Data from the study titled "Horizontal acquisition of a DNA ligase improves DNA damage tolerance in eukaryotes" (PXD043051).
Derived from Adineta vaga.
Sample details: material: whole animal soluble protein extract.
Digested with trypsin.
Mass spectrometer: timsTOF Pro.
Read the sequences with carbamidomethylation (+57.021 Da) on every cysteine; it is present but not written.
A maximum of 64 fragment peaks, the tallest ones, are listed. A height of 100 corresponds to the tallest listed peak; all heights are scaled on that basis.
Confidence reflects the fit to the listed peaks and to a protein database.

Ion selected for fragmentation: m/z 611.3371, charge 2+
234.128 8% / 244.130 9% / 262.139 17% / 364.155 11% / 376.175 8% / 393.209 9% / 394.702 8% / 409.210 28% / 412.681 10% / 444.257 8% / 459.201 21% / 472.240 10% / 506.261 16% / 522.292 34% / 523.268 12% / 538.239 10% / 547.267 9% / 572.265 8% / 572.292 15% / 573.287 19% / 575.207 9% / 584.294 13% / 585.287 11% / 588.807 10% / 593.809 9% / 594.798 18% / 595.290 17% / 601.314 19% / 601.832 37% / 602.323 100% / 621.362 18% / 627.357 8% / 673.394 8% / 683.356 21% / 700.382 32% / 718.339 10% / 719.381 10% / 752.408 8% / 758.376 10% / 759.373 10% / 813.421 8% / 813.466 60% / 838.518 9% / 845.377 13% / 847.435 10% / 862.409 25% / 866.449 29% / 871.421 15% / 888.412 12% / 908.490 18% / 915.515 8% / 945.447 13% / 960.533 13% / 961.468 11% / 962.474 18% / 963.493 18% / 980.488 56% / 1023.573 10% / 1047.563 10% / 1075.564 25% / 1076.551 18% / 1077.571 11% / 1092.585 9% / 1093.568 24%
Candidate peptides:
1) KLNNMVLFDK | secure, 99%
Formula: C55H92N14O15S
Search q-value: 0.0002
Order not fixed by the main ion series: none
Peak identities:
234.128 8% (?) / 244.130 9% (y2-18) / 262.139 17% (y2) / 364.155 11% (?) / 376.175 8% (?) / 393.209 9% (?) / 394.702 8% (?) / 409.210 28% (y3) / 412.681 10% (?) / 444.257 8% (?) / 459.201 21% (NNMV internal) / 472.240 10% (?) / 506.261 16% (?) / 522.292 34% (y4) / 523.268 12% (?) / 538.239 10% (?) / 547.267 9% (?) / 572.265 8% (?) / 572.292 15% (?) / 573.287 19% (?) / 575.207 9% (?) / 584.294 13% (b5-17) / 585.287 11% (?) / 588.807 10% (?) / 593.809 9% (?) / 594.798 18% (?) / 595.290 17% (?) / 601.314 19% (b5) / 601.832 37% (?) / 602.323 100% (?) / 621.362 18% (y5) / 627.357 8% (?) / 673.394 8% (?) / 683.356 21% (b6-17) / 700.382 32% (b6) / 718.339 10% (?) / 719.381 10% (?) / 752.408 8% (y6) / 758.376 10% (?) / 759.373 10% (?) / 813.421 8% (?) / 813.466 60% (b7) / 838.518 9% (?) / 845.377 13% (?) / 847.435 10% (?) / 862.409 25% (?) / 866.449 29% (y7) / 871.421 15% (?) / 888.412 12% (?) / 908.490 18% (?) / 915.515 8% (?) / 945.447 13% (?) / 960.533 13% (b8) / 961.468 11% (?) / 962.474 18% (y8-18) / 963.493 18% (?) / 980.488 56% (y8) / 1023.573 10% (?) / 1047.563 10% (a9) / 1075.564 25% (b9) / 1076.551 18% (y9-17) / 1077.571 11% (?) / 1092.585 9% (?) / 1093.568 24% (y9)